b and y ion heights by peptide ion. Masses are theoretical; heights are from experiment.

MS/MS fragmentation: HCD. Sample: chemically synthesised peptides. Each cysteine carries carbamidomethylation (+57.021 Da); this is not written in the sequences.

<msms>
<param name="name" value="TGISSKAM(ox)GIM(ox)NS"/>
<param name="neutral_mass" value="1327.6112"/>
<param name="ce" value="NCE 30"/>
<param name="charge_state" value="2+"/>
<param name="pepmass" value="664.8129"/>
<productMz>106.050 159.076 220.093 272.160 359.193 367.128 425.210 446.225 480.212 481.752 537.234 555.270 574.320 585.778 612.292 645.357 684.269 755.306 792.392 849.413 883.401 962.498 970.433 1057.465 1109.533</productMz>
<RelativeIntensity>6 41 74 57 32 100 5 9 6 15 8 19 12 7 8 28 9 9 36 18 8 78 29 96 34</RelativeIntensity>
<annotation>"y1" "b2" "y2" "b3" "b4" "y3" "b9 2+" "b5" "y4" "b10 2+" "y5" "b11 2+" "b6" "y11 2+" "b12 2+" "b7" "y6" "y7" "b8" "b9" "y8" "b10" "y9" "y10" "b11"</annotation>
</msms>

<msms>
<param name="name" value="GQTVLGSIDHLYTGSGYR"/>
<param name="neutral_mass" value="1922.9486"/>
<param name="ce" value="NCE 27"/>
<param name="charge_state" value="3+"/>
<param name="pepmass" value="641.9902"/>
<productMz>175.119 186.087 287.135 386.203 482.236 499.287 527.259 539.257 584.773 640.305 641.315 684.831 713.341 769.884 803.368 819.418 869.942 916.452 1053.511 1168.538 1425.676</productMz>
<RelativeIntensity>1 21 12 3 2 1 5 5 5 9 15 11 81 100 17 36 73 8 4 4 2</RelativeIntensity>
<annotation>"y1" "b2" "b3" "b4" "y4" "b5" "y9 2+" "y5" "y10 2+" "y6" "y11 2+" "y12 2+" "y13 2+" "y14 2+" "y7" "y15 2+" "y16 2+" "y8" "y9" "y10" "y13"</annotation>
</msms>

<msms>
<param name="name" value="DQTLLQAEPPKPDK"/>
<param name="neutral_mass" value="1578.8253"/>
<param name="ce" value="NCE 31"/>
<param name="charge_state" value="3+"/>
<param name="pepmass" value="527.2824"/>
<productMz>147.113 244.093 341.200 345.140 359.193 458.225 487.287 505.269 561.811 571.309 584.340 611.327 618.353 668.877 681.393 699.367 717.367 770.404 810.436 881.473 1009.531 1122.615</productMz>
<RelativeIntensity>13 42 30 12 22 3 3 10 23 4 16 2 8 14 100 4 3 3 8 33 7 5</RelativeIntensity>
<annotation>"y1" "b2" "y6 2+" "b3" "y3" "b4" "y4" "y9 2+" "y10 2+" "b5" "y5" "b11 2+" "y11 2+" "y12 2+" "y6" "b6" "b13 2+" "b7" "y7" "y8" "y9" "y10"</annotation>
</msms>

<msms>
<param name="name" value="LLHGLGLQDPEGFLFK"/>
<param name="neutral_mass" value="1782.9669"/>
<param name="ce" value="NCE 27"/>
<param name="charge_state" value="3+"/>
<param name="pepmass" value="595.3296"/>
<productMz>147.113 227.175 294.181 352.726 364.234 407.265 416.756 419.229 421.256 474.269 476.742 534.340 540.772 591.361 611.355 704.445 740.398 819.438 832.504 837.451 947.531 952.477</productMz>
<RelativeIntensity>6 3 7 5 6 3 15 100 4 31 12 8 3 32 23 41 14 3 12 97 33 45</RelativeIntensity>
<annotation>"y1" "b2" "y2" "b7 2+" "b3" "y3" "b8 2+" "y7 2+" "b4" "b9 2+" "y8 2+" "b5" "y9 2+" "b6" "y5" "b7" "y6" "b15 2+" "b8" "y7" "b9" "y8"</annotation>
</msms>

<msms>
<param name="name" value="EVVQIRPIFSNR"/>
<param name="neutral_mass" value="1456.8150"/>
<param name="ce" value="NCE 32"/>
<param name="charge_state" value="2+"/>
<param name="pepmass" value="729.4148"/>
<productMz>175.119 229.118 328.187 376.194 456.245 501.796 523.262 664.893 725.430 733.399 935.567 1082.636 1169.668 1283.711</productMz>
<RelativeIntensity>85 55 45 7 19 7 14 54 27 100 13 16 11 31</RelativeIntensity>
<annotation>"y1" "b2" "b3" "y3" "b4" "y8 2+" "y4" "y11 2+" "b6" "y6" "b8" "b9" "b10" "b11"</annotation>
</msms>

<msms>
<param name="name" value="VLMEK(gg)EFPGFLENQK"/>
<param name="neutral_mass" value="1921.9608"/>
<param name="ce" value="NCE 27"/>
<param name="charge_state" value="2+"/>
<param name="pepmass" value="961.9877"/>
<productMz>213.160 344.200 389.214 473.243 518.257 631.341 715.381 725.870 790.391 835.431 844.423 855.911 912.453 932.484 991.492 1079.552 1208.595 1292.634 1450.733 1534.761 1579.775</productMz>
<RelativeIntensity>17 5 12 6 11 11 12 8 6 9 15 23 6 100 29 37 30 4 9 4 5</RelativeIntensity>
<annotation>"b2" "b3" "y3" "b4" "y4" "y5" "b5" "y11 2+" "y12 2+" "y7" "b6" "y13 2+" "y14 2+" "y8" "b7" "y9" "y10" "b10" "y11" "b12" "y12"</annotation>
</msms>

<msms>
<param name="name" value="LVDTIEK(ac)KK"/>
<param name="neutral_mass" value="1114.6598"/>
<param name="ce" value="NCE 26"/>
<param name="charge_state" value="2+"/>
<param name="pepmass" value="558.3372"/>
<productMz>147.113 213.160 275.208 328.187 394.747 429.234 445.313 452.261 501.795 542.318 574.356 687.440 788.488 841.467 903.515 1002.583</productMz>
<RelativeIntensity>5 30 4 12 6 6 7 43 26 2 17 12 20 1 100 6</RelativeIntensity>
<annotation>"y1" "b2" "y2" "b3" "y6 2+" "b4" "y3" "y7 2+" "y8 2+" "b5" "y4" "y5" "y6" "b7" "y7" "y8"</annotation>
</msms>